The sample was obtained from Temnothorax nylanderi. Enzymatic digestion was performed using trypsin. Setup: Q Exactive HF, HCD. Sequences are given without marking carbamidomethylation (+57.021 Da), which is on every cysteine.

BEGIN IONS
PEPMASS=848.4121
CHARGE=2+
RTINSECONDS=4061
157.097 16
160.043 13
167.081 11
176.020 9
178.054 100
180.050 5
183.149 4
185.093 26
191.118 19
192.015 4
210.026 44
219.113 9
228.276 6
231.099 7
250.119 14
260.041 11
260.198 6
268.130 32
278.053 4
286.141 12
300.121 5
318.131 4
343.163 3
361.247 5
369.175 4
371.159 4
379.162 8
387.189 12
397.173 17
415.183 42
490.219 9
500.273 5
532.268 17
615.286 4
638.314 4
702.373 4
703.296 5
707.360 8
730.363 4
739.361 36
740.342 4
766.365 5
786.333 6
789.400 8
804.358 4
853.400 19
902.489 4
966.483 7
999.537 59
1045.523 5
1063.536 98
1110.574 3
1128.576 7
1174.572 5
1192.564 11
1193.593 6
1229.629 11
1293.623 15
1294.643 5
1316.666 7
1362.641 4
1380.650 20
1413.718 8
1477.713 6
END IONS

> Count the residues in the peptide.
Peptide length = 15 residues.

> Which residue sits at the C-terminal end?
K = lysine.

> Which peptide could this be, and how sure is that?
FAPSTEPLSM[Oxidation]EETLK
Match probability: 0.99

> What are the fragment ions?
260.198: y2 | 361.247: y3 | 766.365: y6 | 853.400: y7 | 966.483: y8 | 1063.536: y9 | 532.268: y9²⁺ | 1192.564: y10 | 1293.623: y11 | 1380.650: y12 | 1477.713: y13 | 739.361: y13²⁺ | 219.113: b2 | 702.373: y6-CH4SO | 789.400: y7-CH4SO | 902.489: y8-CH4SO | 999.537: y9-CH4SO | 1045.523: y9-H2O | 500.273: y9-CH4SO²⁺ | 1128.576: y10-CH4SO | 1174.572: y10-H2O | 1229.629: y11-CH4SO | 638.314: y11-H2O²⁺ | 1316.666: y12-CH4SO | 1362.641: y12-H2O | 1413.718: y13-CH4SO | 707.360: y13-CH4SO²⁺ | 730.363: y13-H2O²⁺ | 615.286: b6-H2O | 191.118: a2 | 268.130: int PST-H2O | 286.141: int PST | 300.121: int STE-H2O | 318.131: int STE | 415.183: int PSTE | 703.296: int PLSM[Oxidation]EE

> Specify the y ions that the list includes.
y2, y3, y6, y7, y8, y9, y10, y11, y12 and y13.

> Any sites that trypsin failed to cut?
No site was missed.